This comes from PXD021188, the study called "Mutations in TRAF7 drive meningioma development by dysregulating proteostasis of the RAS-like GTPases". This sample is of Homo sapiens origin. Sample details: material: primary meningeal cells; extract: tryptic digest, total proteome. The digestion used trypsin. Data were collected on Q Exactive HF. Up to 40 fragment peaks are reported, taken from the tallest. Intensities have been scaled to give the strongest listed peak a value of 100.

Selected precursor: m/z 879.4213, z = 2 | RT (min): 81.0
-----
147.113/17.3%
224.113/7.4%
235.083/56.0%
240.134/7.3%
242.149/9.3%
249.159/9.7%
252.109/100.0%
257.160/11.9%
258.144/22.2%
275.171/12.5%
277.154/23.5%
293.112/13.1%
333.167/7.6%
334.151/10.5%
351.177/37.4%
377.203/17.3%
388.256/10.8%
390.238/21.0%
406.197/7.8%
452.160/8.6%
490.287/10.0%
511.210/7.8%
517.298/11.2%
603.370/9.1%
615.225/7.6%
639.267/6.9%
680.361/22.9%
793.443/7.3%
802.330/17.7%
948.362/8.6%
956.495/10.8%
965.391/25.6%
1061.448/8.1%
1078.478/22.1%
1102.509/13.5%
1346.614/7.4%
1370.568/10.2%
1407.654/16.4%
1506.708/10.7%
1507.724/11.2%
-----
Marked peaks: {"147.113": "y1", "275.171": "y2", "388.256": "y3", "517.298": "y4", "680.361": "y5", "793.443": "y6", "1407.654": "y10", "252.109": "b2", "351.177": "b3", "511.210": "b4", "639.267": "b5", "802.330": "b6", "965.391": "b7", "1078.478": "b8", "257.160": "y2-H2O", "258.144": "y2-NH3", "235.083": "b2-NH3", "333.167": "b3-H2O", "334.151": "b3-NH3", "948.362": "b7-NH3", "1061.448": "b8-NH3", "224.113": "a2", "242.149": "internal-LQ", "249.159": "internal-YI-CO", "277.154": "internal-YI", "293.112": "internal-YE", "406.197": "internal-IYE", "452.160": "internal-C[Carbamidomethyl]QY", "615.225": "internal-C[Carbamidomethyl]QYY"}
Sequence: NHVC[Carbamidomethyl]QYYIYELQK (0.99)
Backbone bonds with an ion: 11 of 12
Protein's organism: Homo sapiens
Measured neutral mass: 1756.828 Da